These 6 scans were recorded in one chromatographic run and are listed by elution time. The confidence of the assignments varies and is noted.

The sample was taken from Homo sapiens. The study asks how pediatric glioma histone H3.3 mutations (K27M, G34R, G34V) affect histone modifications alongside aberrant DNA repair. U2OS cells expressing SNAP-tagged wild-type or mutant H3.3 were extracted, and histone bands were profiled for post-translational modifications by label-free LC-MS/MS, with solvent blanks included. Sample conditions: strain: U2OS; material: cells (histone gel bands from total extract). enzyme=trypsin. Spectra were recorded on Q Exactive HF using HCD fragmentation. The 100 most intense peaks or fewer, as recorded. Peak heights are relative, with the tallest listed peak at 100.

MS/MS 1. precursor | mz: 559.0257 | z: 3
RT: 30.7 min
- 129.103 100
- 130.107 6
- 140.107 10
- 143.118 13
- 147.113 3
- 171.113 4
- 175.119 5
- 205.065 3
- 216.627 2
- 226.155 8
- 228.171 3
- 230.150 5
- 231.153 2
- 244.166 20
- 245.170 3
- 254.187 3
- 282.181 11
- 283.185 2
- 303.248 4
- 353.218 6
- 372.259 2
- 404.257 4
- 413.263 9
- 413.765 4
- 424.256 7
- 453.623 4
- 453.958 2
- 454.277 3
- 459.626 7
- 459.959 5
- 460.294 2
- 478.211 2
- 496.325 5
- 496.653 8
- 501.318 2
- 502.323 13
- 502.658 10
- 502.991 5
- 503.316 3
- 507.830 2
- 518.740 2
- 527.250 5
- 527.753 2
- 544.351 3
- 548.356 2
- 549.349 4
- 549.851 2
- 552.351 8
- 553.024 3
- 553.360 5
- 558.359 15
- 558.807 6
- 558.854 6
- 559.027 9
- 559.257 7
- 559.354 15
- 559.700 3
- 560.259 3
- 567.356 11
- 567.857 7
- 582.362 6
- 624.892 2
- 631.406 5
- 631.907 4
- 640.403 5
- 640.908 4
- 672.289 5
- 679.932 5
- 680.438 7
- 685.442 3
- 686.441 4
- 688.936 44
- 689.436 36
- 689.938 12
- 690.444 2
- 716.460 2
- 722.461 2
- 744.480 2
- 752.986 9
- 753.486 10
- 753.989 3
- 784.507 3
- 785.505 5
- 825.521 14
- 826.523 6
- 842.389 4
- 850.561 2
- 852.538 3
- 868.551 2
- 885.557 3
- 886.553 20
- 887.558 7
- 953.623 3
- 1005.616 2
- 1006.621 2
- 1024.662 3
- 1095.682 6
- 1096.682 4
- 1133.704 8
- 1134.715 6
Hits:
1. AVKPK(prop)AAKPK(prop)TAKPK, 0.85
Mods: propionylation on K5 and propionylation on K10
Formula: C78H139N21O19
Bond coverage: 11 of 14
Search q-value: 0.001
Organism: Homo sapiens
Fragment ions:
129.103 → y1-18
130.107 → y1-18 M+1
143.118 → a2
147.113 → y1
171.113 → b2
226.155 → y2-18
244.166 → y2
245.170 → y2 M+1
282.181 → b3-17
283.185 → b3-17 M+1
353.218 → b7-17^2
372.259 → y3
404.257 → y7-18^2
413.263 → y7^2
413.765 → y7^2 M+1
424.256 → internal PK(prop)AA
459.626 → y12^3
459.959 → y12^3 M+1
460.294 → y12^3 M+2
502.323 → y13^3
502.658 → y13^3 M+1
502.991 → y13^3 M+2
544.351 → y5
548.356 → y10^2
552.351 → internal PK(prop)AAK
553.024 → precursor-18^3
553.360 → internal PK(prop)AAK M+1
559.027 → precursor^3
582.362 → internal PK(prop)TAK
631.406 → y11-18^2
631.907 → y11-18^2 M+1
640.403 → y11^2
640.908 → y11^2 M+1
679.932 → y12-18^2
680.438 → y12-18^2 M+1
688.936 → y12^2
689.436 → y12^2 M+1
689.938 → y12^2 M+2
690.444 → y12^2 M+3
716.460 → b13^2
722.461 → b7
744.480 → y13-17^2
752.986 → y13^2
753.486 → y13^2 M+1
753.989 → y13^2 M+2
825.521 → y7
826.523 → y7 M+1
850.561 → b8
953.623 → y8
1024.662 → y9
1095.682 → y10
1096.682 → y10 M+1

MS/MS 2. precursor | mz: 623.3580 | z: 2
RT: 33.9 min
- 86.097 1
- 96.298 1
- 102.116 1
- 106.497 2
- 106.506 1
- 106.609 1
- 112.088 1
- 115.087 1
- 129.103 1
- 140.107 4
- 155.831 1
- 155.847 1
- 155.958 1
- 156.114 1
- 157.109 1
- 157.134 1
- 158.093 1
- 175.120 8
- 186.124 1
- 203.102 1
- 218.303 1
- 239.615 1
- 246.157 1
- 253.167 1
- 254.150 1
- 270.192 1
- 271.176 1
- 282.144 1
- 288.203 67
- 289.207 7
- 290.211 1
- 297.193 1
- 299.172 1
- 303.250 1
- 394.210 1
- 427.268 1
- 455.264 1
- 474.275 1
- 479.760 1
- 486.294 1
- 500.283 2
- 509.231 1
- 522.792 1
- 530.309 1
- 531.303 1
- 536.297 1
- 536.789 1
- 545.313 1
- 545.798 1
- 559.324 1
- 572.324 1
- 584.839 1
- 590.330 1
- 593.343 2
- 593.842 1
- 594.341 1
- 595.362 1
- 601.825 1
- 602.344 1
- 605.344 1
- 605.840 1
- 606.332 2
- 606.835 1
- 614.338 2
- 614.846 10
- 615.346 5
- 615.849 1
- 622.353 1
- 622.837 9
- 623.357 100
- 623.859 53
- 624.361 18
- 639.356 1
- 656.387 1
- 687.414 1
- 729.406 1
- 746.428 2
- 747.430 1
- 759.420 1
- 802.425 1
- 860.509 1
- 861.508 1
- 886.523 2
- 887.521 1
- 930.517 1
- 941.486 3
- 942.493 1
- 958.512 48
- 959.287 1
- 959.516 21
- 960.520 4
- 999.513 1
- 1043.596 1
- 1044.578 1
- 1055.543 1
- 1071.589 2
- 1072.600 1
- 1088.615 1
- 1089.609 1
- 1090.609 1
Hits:
1. K(prop)NKYRPDLR, 0.80
Fragment ions:
86.097 → L/I immonium
112.088 → R-17 immonium
157.109 → y1-18
157.134 → a1
158.093 → y1-17
175.120 → y1
270.192 → y2-18
271.176 → a2
282.144 → b2-17
288.203 → y2
289.207 → y2 M+1
290.211 → y2 M+2
299.172 → b2
427.268 → b3
474.275 → y7^2
479.760 → b7^2
500.283 → y4
536.297 → b8^2
572.324 → b4-18
590.330 → b4
614.846 → precursor-17^2
615.346 → precursor-17^2 M+1
615.849 → precursor-17^2 M+2
623.357 → precursor^2
623.859 → precursor^2 M+1
624.361 → precursor^2 M+2
639.356 → y5-17
656.387 → y5
729.406 → b5-17
746.428 → b5
747.430 → b5 M+1
802.425 → y6-17
930.517 → y7-17
941.486 → b7-17
942.493 → b7-17 M+1
958.512 → b7
959.516 → b7 M+1
960.520 → b7 M+2
1043.596 → a8
1071.589 → b8
1072.600 → b8 M+1

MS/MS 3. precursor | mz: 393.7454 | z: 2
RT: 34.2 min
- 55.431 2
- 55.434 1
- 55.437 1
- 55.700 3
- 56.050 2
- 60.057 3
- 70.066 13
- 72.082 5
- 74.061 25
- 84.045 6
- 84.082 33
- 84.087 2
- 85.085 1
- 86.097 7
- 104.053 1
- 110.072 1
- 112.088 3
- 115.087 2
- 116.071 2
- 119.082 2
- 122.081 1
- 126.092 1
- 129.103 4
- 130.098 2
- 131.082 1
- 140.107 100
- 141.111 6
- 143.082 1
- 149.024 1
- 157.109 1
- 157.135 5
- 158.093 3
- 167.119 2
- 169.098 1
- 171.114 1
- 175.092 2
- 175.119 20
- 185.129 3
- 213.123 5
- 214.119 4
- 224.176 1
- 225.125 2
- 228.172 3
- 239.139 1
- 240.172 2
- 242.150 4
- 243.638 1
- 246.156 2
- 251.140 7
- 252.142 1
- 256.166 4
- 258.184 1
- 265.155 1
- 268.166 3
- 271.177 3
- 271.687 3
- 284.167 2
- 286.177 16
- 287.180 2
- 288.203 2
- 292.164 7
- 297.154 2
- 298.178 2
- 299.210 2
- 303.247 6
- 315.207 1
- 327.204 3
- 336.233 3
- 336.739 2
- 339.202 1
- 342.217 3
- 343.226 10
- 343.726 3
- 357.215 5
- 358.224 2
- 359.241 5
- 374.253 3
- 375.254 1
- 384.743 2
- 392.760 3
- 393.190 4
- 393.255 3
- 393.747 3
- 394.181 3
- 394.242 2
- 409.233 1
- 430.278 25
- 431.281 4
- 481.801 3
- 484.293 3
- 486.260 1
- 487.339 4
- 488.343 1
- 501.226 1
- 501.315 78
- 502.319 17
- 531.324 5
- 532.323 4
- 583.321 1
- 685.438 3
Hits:
1. TK(prop)AAALR, 0.90
Mods: propionylation on K2
Formula: C34H63N11O10
Bond coverage: 6 of 6
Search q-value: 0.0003
Organism: Homo sapiens
Fragment ions:
74.061 → a1
86.097 → L/I immonium
112.088 → R-17 immonium
115.087 → internal AA-28
143.082 → internal AA
157.109 → y1-18
157.135 → internal AL-28
158.093 → y1-17
175.119 → y1
185.129 → internal AL
214.119 → internal AAA
228.172 → internal K(prop)A-28
256.166 → internal K(prop)A
258.184 → a2
268.166 → b2-18
271.177 → y2-17
286.177 → b2
287.180 → b2 M+1
288.203 → y2
298.178 → b6-17^2
327.204 → internal K(prop)AA
339.202 → b3-18
342.217 → y3-17
343.226 → y6^2
343.726 → y6^2 M+1
357.215 → b3
359.241 → y3
384.743 → precursor-18^2
393.747 → precursor^2
430.278 → y4
431.281 → y4 M+1
484.293 → y5-17
501.315 → y5
502.319 → y5 M+1
685.438 → y6

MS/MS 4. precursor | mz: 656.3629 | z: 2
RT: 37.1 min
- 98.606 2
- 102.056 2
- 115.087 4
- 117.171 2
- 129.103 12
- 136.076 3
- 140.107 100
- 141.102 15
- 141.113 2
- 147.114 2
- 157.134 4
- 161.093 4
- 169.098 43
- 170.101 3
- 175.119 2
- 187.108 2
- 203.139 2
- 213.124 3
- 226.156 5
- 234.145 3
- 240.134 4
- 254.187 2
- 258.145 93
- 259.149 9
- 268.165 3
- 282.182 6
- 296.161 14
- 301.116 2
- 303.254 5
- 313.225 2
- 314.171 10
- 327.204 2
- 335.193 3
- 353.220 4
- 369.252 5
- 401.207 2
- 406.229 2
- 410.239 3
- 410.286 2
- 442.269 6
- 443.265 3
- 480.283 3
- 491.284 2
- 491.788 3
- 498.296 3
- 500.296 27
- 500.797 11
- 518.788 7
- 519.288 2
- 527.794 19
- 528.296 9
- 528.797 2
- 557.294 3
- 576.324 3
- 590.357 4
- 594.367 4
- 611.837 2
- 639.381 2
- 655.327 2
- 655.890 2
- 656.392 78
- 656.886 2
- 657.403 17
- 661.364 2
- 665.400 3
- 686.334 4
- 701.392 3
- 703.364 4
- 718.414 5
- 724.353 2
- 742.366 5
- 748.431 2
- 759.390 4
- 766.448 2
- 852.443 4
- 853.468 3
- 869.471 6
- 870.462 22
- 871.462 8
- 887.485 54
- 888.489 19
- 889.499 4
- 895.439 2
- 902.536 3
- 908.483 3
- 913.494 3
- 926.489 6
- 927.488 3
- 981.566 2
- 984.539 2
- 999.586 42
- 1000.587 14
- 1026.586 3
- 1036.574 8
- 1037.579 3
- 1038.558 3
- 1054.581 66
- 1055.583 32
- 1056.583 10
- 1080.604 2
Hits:
1. KPTTEEK(prop)K(prop)PAA, 0.90
Mods: propionylation on K7 and propionylation on K8
Formula: C58H98N14O20
Bond coverage: 8 of 10
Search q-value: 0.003
Organism: Homo sapiens
Fragment ions:
102.056 → E immonium
161.093 → y2
226.156 → b2
240.134 → y3-18
258.145 → y3
259.149 → y3 M+1
327.204 → b3
353.220 → internal K(prop)PA
410.239 → b4-18
442.269 → y4
480.283 → internal EK(prop)K(prop)-18
498.296 → internal EK(prop)K(prop)
518.788 → b8-18^2
519.288 → b8-18^2 M+1
527.794 → b8^2
528.296 → b8^2 M+1
528.797 → b8^2 M+2
557.294 → b5
576.324 → b9^2
611.837 → b10^2
686.334 → b6
742.366 → internal PTTEEK(prop)
852.443 → b7-18
870.462 → b7
871.462 → b7 M+1
1026.586 → a8
1036.574 → b8-18
1037.579 → b8-18 M+1
1054.581 → b8
1055.583 → b8 M+1
1056.583 → b8 M+2

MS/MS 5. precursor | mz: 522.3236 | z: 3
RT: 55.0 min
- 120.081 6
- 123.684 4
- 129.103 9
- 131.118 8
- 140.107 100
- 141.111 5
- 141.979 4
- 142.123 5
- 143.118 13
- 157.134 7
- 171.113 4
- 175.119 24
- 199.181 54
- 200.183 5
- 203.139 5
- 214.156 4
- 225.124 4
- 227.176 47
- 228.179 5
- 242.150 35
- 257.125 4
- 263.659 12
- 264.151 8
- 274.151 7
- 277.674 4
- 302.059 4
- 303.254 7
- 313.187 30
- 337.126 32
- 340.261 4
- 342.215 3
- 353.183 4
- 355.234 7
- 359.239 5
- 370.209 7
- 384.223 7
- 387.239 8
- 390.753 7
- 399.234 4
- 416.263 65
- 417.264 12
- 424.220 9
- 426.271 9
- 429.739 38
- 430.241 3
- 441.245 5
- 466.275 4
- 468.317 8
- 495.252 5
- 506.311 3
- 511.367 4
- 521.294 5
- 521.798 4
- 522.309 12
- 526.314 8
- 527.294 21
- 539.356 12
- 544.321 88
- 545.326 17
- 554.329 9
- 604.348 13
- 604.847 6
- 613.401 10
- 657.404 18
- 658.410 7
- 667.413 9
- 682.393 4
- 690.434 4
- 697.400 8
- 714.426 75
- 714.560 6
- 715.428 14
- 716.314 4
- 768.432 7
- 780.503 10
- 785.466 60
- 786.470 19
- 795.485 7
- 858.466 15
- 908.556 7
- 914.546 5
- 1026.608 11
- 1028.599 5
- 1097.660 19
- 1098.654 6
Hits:
1. LLLQAGK(prop)AGLQGK(prop)R, 0.90
Mods: propionylation on K7 and propionylation on K13
Formula: C70H125N21O19
Bond coverage: 11 of 13
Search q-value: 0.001
Organism: Homo sapiens
Fragment ions:
143.118 → internal GL-28
171.113 → internal GL
175.119 → y1
199.181 → a2
200.183 → a2 M+1
214.156 → internal LQ-28
227.176 → b2
228.179 → b2 M+1
242.150 → internal LQ
257.125 → internal QAG
264.151 → y4-17^2
313.187 → internal LQA
340.261 → b3
342.215 → y2-17
355.234 → internal LLQ
359.239 → y2
370.209 → internal QGK(prop)
384.223 → internal AGK(prop)A
390.753 → b7^2
399.234 → y3-17
416.263 → y3
417.264 → y3 M+1
426.271 → b8^2
441.245 → internal QAGK(prop)
468.317 → b4
526.314 → y4-18
527.294 → y4-17
539.356 → b5
544.321 → y4
545.326 → y4 M+1
657.404 → y5
658.410 → y5 M+1
697.400 → y6-17
714.426 → y6
715.428 → y6 M+1
768.432 → y7-17
780.503 → b7
785.466 → y7
786.470 → y7 M+1
908.556 → b9
1026.608 → y9

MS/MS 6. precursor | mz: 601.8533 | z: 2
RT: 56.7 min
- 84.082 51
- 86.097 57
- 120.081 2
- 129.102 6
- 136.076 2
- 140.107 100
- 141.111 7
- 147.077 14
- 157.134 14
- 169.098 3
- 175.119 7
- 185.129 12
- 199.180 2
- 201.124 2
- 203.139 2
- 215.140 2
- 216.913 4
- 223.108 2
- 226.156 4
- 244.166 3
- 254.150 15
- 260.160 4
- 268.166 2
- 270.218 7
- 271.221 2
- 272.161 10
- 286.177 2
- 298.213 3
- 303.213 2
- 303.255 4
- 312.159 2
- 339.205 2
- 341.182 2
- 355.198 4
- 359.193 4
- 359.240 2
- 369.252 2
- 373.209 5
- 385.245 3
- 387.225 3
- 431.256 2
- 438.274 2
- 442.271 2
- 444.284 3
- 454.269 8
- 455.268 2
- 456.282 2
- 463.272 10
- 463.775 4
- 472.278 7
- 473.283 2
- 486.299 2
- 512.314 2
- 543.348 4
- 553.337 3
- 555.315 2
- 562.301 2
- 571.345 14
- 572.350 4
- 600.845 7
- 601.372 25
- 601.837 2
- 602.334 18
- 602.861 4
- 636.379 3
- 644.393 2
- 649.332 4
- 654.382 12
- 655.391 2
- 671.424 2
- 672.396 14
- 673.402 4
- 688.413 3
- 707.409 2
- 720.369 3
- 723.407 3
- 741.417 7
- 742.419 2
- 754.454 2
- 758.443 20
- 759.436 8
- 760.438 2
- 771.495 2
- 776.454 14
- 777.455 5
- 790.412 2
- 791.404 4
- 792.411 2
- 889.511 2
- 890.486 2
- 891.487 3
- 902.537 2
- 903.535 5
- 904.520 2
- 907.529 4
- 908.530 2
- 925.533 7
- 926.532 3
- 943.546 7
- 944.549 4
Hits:
1. (prop)-KSSLVTSK(prop)LAG, 0.80
2. K(prop)SSLVTSK(prop)LAG, 0.10
The peaks do not settle the modification site.
Organism: Homo sapiens
Fragment ions under the best match:
84.082 → K-17 immonium
86.097 → L/I immonium
147.077 → y2
157.134 → a1
185.129 → b1
244.166 → a2
254.150 → b2-18
260.160 → y3
272.161 → b2
286.177 → b5^2
341.182 → b3-18
355.198 → internal TSK(prop)-18
359.193 → b3
369.252 → internal K(prop)LA
373.209 → internal TSK(prop)
385.245 → internal SK(prop)L
387.225 → internal SSLV
444.284 → y4
454.269 → b4-18
455.268 → b4-18 M+1
456.282 → internal SK(prop)LA
463.272 → b8-18^2
463.775 → b8-18^2 M+1
472.278 → b4
473.283 → b4 M+1
543.348 → a5
553.337 → b5-18
571.345 → b5
572.350 → b5 M+1
654.382 → b6-18
655.391 → b6-18 M+1
672.396 → b6
673.402 → b6 M+1
741.417 → b7-18
742.419 → b7-18 M+1
925.533 → b8-18
926.532 → b8-18 M+1
943.546 → b8
944.549 → b8 M+1